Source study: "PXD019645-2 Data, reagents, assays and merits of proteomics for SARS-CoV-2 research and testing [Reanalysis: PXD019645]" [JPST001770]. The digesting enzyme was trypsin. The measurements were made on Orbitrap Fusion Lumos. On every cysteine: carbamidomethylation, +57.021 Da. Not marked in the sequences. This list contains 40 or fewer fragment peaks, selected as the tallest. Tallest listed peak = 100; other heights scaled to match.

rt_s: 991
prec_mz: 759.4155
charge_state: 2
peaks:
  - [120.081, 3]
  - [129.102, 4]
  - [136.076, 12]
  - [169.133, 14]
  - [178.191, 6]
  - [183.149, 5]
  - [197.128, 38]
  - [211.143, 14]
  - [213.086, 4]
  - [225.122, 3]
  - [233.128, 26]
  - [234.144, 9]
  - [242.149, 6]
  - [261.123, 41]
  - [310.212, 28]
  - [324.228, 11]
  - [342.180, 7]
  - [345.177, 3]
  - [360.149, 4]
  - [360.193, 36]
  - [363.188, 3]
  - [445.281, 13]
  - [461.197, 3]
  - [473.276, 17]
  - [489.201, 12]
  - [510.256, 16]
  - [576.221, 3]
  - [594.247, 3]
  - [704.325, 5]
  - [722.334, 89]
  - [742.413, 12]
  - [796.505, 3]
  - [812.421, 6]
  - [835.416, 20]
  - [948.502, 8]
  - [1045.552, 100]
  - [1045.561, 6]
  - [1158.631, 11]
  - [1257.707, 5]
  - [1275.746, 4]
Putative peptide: YPVLPLLPDFESK
Estimated probability: 0.99
Mods: none
Calculated monoisotopic mass: 1516.8177 Da
Cleavages seen: 9 of 12
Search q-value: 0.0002
Residues the ladder does not order: Y1-P2, P8-D9, S12-K13
Peak labels: 120.081 [imm(F)] | 129.102 [y1-H2O] | 136.076 [imm(Y)] | 169.133 [int. PV-CO] | 183.149 [int. LP-CO] | 197.128 [int. PV] | 211.143 [int. LP] | 213.086 [int. PD] | 233.128 [a2] | 234.144 [y2] | 261.123 [b2] | 310.212 [int. PVL] | 324.228 [int. LPL] | 342.180 [b3-H2O] | 345.177 [y3-H2O] | 360.193 [b3] | 363.188 [y3] | 445.281 [a4] | 473.276 [b4] | 489.201 [int. PDFE] | 510.256 [y4] | 704.325 [y6-H2O] | 722.334 [y6] | 796.505 [b7] | 835.416 [y7] | 948.502 [y8] | 1045.552 [y9] | 1158.631 [y10] | 1257.707 [y11]